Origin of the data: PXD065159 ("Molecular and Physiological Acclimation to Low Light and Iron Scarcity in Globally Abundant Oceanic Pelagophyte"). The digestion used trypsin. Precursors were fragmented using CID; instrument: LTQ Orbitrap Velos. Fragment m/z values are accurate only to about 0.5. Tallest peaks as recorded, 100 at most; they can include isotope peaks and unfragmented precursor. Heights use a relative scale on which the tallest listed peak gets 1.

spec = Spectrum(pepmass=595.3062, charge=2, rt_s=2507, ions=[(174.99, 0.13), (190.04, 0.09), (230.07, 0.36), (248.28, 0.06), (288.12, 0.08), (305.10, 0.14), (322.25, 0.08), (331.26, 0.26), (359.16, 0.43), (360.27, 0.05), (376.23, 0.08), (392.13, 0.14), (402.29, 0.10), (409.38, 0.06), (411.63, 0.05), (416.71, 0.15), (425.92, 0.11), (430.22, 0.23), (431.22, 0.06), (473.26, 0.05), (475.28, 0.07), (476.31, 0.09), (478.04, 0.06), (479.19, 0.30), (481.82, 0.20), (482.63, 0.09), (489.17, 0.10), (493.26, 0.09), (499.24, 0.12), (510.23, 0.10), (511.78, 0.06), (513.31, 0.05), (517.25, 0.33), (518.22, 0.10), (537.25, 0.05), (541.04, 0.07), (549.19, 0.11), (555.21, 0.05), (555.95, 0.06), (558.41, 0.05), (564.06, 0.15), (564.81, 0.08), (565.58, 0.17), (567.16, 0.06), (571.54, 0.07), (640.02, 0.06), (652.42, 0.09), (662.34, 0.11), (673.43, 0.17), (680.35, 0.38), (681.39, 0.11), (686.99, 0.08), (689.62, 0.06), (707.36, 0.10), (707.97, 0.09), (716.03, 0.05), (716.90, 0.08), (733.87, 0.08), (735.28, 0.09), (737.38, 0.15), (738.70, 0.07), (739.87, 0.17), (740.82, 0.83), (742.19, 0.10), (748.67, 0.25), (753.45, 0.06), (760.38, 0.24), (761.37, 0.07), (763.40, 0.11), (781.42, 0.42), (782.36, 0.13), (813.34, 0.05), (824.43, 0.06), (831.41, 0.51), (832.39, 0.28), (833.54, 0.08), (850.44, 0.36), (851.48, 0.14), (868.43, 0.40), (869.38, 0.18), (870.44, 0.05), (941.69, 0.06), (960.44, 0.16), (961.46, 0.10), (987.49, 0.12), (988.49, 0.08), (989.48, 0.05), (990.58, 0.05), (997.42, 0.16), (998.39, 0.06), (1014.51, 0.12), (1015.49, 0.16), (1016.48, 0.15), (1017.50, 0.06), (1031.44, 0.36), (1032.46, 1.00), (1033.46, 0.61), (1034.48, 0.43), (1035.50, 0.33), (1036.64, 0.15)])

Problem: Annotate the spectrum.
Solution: 831.41 y7+; 359.16 b1+; 781.42 b5+; 868.43 b6+; 680.35 b4+; 850.44 b6-H2O+; 517.25 b3+; 832.39 y7+ M+1; 331.26 a1+; 760.38 y6+; 430.22 b2+; 869.38 b6+ M+1; 673.43 y5+; 1015.49 b7+; 997.42 b7-H2O+; 851.48 b6-H2O+ M+1; 174.99 y1+; 782.36 b5+ M+1; 499.24 b3-H2O+; 987.49 a7+; 662.34 b4-H2O+; 681.39 b4+ M+1; 763.40 b5-H2O+; 402.29 a2+; 510.23 y4+; 518.22 b3+ M+1; 493.26 y4-NH3+; 322.25 y2+; 761.37 y6+ M+1; 753.45 a5+; 998.39 b7-H2O+ M+1; 431.22 b2+ M+1; 813.34 y7-H2O+; 360.27 b1+ M+1

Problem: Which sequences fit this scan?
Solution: (tmt)-EASYTSFR [99%]

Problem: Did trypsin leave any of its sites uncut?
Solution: None were missed.

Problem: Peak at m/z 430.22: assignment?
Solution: It is b2+ at m/z 430.22: the first 2 residues (EA), charge 1+.

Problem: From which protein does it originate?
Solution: Mitochondrial carrier protein (PCAL00307_LOCUS3813, A0A7S4E449), residues 101 to 108; number of other genes with the same peptide: 6.